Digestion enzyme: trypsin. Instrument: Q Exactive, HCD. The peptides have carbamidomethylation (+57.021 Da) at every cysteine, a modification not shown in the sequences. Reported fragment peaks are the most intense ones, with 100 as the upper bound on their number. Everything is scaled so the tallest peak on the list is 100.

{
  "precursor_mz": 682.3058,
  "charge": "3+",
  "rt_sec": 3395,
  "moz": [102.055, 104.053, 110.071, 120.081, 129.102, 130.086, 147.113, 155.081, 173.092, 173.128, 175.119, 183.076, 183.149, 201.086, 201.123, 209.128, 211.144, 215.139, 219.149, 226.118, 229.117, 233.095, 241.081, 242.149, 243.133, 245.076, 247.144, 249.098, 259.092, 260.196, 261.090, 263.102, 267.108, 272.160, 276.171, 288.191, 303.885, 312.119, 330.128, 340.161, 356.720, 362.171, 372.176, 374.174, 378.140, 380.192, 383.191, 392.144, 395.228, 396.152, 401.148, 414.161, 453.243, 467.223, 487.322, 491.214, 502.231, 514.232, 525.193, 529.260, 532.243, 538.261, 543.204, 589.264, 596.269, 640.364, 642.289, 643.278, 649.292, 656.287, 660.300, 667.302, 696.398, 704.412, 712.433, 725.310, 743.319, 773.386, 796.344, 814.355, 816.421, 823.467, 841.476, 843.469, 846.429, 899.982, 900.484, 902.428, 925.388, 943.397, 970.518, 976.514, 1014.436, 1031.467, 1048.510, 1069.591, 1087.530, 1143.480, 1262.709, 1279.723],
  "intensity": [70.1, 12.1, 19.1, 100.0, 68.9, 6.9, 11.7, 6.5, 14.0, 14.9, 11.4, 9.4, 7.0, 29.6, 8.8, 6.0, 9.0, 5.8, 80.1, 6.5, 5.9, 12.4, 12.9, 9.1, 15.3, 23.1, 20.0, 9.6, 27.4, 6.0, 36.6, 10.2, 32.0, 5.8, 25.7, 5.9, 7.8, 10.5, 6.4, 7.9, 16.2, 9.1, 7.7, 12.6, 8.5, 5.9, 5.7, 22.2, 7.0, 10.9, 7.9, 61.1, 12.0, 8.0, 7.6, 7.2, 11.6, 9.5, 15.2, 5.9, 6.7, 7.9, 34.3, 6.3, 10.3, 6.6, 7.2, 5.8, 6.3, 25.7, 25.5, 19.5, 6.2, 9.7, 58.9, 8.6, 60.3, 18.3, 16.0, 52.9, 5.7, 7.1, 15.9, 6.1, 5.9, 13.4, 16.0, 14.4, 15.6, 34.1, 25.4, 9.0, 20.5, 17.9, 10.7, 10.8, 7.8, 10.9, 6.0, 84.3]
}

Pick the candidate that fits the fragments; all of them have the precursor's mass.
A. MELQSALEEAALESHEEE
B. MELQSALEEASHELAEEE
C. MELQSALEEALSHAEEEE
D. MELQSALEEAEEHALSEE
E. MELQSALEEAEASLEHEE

The answer is E.

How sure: 0.99
Annotated peaks:
ion	m/z
immonium E	102.055
immonium M	104.053
immonium H	110.071
a2	233.095
y2-H2O	259.092
b2	261.090
y4-H2O²⁺	263.102
internal SAL	272.160
internal EEA-H2O	312.119
internal EEA	330.128
internal LEE	372.176
b3	374.174
internal LEH	380.192
y3-H2O	396.152
y3	414.161
internal SLEH	467.223
b4	502.231
y4-H2O	525.193
y4	543.204
b5	589.264
b6-H2O	642.289
b6-NH3	643.278
y5	656.287
b6	660.300
y6-H2O	725.310
y6	743.319
b7	773.386
y7-H2O	796.344
y7	814.355
b8	902.428
y8-H2O	925.388
y8	943.397
y9	1014.436
b9	1031.467
y10	1143.480